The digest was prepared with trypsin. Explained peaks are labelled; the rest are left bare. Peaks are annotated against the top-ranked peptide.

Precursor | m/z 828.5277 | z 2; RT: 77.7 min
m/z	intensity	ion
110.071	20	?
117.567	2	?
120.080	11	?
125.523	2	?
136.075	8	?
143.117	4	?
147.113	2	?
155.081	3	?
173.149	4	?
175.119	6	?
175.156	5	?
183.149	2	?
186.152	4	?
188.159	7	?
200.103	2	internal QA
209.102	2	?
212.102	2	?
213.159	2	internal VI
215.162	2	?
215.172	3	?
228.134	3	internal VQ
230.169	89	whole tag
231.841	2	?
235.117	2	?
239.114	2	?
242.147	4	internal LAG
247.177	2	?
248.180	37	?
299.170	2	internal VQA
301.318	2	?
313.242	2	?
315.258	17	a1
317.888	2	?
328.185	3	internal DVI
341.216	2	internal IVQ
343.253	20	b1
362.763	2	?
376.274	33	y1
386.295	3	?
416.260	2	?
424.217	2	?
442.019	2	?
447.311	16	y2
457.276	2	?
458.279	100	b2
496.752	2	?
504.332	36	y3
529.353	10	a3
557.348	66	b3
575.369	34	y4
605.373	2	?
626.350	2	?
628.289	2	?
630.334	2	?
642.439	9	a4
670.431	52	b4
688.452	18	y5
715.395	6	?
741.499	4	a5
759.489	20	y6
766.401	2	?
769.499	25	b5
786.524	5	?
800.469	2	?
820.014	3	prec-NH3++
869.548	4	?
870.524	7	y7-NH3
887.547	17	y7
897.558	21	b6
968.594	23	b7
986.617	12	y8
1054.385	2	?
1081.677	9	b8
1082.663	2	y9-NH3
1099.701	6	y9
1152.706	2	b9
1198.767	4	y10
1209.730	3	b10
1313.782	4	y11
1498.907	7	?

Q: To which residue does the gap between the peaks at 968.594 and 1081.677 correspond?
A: The spacing comes out at 113.083. That corresponds to leucine or isoleucine (L/I), residue mass 113.084.

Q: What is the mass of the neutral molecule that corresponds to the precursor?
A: The value is 1655.041 Da, the product of (m/z − 1.00728) and 2.

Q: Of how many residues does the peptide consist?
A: Residues: 12.

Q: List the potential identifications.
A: (+229.16)-IDVIVQALAGAK(+229.16)
Confidence: high, 99%
Alternatives: none

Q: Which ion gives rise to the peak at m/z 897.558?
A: The ion observed at m/z 897.558 is b6. It represents the first 6 residues (IDVIVQ), charge 1+.